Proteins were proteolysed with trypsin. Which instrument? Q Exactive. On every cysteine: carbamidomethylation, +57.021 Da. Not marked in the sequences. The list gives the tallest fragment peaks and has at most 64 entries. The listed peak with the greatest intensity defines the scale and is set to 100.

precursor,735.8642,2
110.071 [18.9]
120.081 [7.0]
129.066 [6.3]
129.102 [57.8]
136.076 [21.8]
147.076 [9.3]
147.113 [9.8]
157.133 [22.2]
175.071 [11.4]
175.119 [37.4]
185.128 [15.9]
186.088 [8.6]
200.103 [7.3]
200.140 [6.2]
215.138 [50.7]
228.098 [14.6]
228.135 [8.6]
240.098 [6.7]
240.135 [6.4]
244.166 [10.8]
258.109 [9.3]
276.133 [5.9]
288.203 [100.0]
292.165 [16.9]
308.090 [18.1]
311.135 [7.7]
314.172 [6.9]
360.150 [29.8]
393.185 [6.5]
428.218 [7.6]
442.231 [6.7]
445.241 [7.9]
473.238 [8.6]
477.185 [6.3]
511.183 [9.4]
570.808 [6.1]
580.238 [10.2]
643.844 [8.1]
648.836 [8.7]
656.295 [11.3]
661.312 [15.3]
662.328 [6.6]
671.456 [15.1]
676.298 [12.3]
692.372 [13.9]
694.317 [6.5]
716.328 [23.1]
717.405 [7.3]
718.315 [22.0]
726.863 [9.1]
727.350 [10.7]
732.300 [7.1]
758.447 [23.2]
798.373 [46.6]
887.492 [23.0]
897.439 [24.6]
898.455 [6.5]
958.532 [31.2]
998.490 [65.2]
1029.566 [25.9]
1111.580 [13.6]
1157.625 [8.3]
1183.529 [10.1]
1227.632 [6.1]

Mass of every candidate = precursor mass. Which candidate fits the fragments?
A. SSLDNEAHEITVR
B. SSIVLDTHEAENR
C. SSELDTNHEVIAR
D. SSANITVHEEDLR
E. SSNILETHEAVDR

Option: D; peptide: SSANITVHEEDLR.

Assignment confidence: confident, 99%
What each peak is:
* 175.119 = y1
* 288.203 = y2
* 661.312 = y5
* 798.373 = y6
* 897.439 = y7
* 998.490 = y8
* 1111.580 = y9
* 648.836 = y11^2
* 175.071 = b2
* 360.150 = b4
* 473.238 = b5
* 1183.529 = b11
* 228.098 = b3-H2O
* 147.076 = a2
* 445.241 = a5
* 726.863 = parent-H2O^2
* 727.350 = parent-NH3^2
* 186.088 = internal AN
* 200.140 = internal NI-CO
* 215.138 = internal IT
* 228.135 = internal NI
* 110.071 = Imm-H